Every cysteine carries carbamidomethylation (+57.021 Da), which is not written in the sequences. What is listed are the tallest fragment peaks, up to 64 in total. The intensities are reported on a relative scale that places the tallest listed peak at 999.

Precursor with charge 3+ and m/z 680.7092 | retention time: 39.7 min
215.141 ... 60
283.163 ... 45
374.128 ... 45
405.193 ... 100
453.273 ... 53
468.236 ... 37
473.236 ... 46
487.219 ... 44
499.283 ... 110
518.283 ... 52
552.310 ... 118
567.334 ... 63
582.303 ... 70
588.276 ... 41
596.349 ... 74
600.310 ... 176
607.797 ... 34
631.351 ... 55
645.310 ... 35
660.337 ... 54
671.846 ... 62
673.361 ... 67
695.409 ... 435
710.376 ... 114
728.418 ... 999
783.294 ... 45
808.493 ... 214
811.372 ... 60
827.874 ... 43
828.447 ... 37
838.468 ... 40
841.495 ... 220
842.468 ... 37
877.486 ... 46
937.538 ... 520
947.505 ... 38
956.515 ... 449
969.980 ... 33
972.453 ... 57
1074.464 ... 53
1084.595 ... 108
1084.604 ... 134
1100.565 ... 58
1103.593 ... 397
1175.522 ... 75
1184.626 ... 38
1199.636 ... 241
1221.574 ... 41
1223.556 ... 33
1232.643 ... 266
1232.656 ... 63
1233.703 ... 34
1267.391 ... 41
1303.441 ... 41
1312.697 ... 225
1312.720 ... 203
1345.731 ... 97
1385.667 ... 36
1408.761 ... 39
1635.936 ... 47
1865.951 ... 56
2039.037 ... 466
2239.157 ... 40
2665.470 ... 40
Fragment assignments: 405.193 -> y3 | 453.273 -> int. PLLE | 473.236 -> int. FDLP | 499.283 -> b5 | 518.283 -> y4 | 552.310 -> y9 2+ | 596.349 -> b6 | 600.310 -> b11 2+ | 631.351 -> y5 | 673.361 -> y11 2+ | 695.409 -> b7 | 728.418 -> y6 | 808.493 -> b8 | 841.495 -> y7 | 937.538 -> b9 | 947.505 -> b17 2+ | 956.515 -> y8 | 1084.604 -> b10 | 1103.593 -> y9 | 1199.636 -> b11 | 1232.643 -> y10 | 1312.720 -> b12 | 1345.731 -> y11 | 1635.936 -> b15
Match: VKVGDPVIEFDLPLLEEK - high
PTMs: none | Share of listed intensity explained: 66% | Protein: PTS system glucose-specific EIIA component (crr, W9BB51) | Protein's organism: Klebsiella pneumoniae | Measured neutral mass: 2039.106 Da

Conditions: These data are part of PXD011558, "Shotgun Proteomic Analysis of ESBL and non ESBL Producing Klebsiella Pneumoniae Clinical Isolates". Species: Klebsiella pneumoniae subsp. pneumoniae KP5-1. Shotgun proteomics of clinical Klebsiella pneumoniae isolates, comparing isolates that produce extended-spectrum beta-lactamase (ESBL) with non-producers. Proteins reduced with DTT, alkylated with iodoacetamide and digested overnight with trypsin at 37°C; analysed by shotgun LC-MS/MS on a TripleTOF 5600. The digest was prepared with trypsin. The instrument in this experiment was TripleTOF 5600.